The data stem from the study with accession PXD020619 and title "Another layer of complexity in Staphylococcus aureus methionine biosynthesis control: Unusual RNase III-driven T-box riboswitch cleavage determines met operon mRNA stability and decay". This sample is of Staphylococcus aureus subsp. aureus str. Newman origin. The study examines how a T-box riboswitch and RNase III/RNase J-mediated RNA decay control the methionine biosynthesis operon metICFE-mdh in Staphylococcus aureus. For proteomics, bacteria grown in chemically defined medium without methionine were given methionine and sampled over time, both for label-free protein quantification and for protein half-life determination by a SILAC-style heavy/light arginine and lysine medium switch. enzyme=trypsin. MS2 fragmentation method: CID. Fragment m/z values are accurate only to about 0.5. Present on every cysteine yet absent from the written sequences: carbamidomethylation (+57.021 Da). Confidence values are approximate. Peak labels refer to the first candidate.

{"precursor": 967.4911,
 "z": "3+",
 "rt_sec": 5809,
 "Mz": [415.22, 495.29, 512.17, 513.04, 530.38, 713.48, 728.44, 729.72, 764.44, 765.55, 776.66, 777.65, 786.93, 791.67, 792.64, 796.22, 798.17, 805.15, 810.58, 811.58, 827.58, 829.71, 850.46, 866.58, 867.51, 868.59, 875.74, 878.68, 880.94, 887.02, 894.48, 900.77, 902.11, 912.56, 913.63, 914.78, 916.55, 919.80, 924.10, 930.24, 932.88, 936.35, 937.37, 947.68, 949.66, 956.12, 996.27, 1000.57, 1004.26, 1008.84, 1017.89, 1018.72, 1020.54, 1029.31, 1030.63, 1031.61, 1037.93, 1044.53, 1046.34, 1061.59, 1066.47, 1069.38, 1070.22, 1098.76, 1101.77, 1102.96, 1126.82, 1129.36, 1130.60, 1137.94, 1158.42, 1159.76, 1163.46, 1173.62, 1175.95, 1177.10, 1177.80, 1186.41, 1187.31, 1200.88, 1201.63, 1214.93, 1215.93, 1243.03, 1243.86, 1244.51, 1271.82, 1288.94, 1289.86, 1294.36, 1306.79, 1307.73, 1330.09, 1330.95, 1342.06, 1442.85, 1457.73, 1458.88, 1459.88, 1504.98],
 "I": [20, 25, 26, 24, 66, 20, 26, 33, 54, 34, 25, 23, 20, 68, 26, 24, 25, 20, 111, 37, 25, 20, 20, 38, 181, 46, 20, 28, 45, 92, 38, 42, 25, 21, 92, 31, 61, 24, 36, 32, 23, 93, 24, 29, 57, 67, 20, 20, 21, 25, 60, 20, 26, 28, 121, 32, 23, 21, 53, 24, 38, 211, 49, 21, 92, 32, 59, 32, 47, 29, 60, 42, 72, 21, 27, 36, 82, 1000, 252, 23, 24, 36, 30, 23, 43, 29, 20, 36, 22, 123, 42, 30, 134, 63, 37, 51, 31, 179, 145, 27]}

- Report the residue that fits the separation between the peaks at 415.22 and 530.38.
  The match is aspartate (D): gap 115.16, residue mass 115.03.

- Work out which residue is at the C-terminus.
  Lysine (K)

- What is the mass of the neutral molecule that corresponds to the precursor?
  Using (m/z − 1.00728) × 3, the mass is 2899.451 Da.

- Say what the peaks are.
  * 1186.41 = y22^2+
* 1069.38 = y20^2+
* 867.51 = y8
* 1458.88 = y13
* 1459.88 = y13 isotope
* 1330.09 = y25^2+
* 1294.36 = y24^2+
* 1030.63 = y9
* 810.58 = y7
* 936.35 = b18^2+
* 887.02 = y25^3+
* 1101.77 = y10
* 530.38 = b5
* 764.44 = b7
* 1442.85 = b14
* 868.59 = y8 isotope
* 1243.86 = y23^2+
* 1306.79 = b13
* 811.58 = y7 isotope
* 765.55 = b7 isotope
* 1031.61 = y9 isotope
* 1102.96 = y10 isotope
* 1307.73 = b13 isotope
* 415.22 = b4

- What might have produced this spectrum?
  NQATDPHPTGSSLK(+8)PFLAYGPAIENMK(+8), 0.99